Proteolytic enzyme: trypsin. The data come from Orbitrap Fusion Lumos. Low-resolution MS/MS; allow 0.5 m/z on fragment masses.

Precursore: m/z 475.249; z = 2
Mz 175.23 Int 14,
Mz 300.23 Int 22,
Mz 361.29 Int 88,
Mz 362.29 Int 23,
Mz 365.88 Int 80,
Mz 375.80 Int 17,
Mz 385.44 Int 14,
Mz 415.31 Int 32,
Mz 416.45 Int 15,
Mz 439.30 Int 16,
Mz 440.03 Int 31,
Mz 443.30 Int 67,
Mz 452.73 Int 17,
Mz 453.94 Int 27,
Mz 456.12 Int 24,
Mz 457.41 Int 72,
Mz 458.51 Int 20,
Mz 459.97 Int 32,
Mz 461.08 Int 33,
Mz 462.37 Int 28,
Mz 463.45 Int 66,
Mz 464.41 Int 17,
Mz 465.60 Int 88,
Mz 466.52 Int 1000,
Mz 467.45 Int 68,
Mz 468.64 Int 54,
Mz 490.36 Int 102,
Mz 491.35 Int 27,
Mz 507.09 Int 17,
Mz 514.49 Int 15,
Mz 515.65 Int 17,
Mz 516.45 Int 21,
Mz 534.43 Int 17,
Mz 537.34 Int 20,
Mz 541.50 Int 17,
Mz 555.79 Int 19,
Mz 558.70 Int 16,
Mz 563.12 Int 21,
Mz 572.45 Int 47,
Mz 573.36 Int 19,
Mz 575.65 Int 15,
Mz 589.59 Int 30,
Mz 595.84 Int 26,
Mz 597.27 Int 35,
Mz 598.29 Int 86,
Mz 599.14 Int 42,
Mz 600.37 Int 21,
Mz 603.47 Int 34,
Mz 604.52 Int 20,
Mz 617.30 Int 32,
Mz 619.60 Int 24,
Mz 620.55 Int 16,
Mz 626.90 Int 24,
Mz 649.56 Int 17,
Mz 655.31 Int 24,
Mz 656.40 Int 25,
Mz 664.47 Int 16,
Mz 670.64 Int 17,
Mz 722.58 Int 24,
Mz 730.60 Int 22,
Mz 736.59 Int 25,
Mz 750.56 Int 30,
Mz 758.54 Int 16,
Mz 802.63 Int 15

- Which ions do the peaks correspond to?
  466.52 prec-H2O 2+, 490.36 y3, 361.29 y2, 443.30 b4-NH3, 572.45 b5-NH3, 603.47 y4, 750.56 y5, 491.35 y3 isotope, 362.29 y2 isotope, 573.36 b5-NH3 isotope

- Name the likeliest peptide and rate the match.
  1) QAFLEWR, probability 0.95

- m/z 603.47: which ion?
  The peak at m/z 603.47 belongs to y4, i.e. the last 4 residues (LEWR), charge 1+.

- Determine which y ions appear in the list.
  y2, y3, y4 and y5.